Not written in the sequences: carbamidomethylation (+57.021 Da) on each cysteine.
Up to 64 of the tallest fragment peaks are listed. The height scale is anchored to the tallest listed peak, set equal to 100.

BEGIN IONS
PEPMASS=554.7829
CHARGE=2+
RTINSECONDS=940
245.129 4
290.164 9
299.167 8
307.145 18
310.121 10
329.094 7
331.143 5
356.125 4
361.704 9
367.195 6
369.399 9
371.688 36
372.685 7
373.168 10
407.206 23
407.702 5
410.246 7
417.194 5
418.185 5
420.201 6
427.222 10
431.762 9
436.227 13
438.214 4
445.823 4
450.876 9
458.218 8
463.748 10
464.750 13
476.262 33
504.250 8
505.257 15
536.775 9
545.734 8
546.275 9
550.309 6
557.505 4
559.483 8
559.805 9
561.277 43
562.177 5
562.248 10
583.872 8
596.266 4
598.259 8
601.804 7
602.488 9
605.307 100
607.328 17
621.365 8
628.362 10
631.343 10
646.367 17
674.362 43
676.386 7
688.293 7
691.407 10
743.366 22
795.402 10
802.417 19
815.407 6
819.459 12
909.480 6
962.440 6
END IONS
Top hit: [Gln->pyro-Glu]-QALAHGLQCK, 99%
Mods: cyclisation to pyroglutamate on the N-terminus | Mass error: +1.6 ppm | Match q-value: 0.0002 | Observed mass: 1107.551 Da | Order taken from the database: Q1-A2
Identified fragments:
ion	m/z
y2	307.145
b4	367.195
y6^2+	371.688
y7^2+	407.206
y3-18	417.194
internal HGLQ	436.227
y8^2+	463.748
a5	476.262
b5	504.250
precursor-17^2+	546.275
b6	561.277
y5	605.307
a7	646.367
b7	674.362
b8	802.417
b9	962.440

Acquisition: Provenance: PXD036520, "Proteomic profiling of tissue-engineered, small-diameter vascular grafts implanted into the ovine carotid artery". Biological source: Ovis aries. Digestion protease: trypsin. For these measurements the instrument was timsTOF Pro.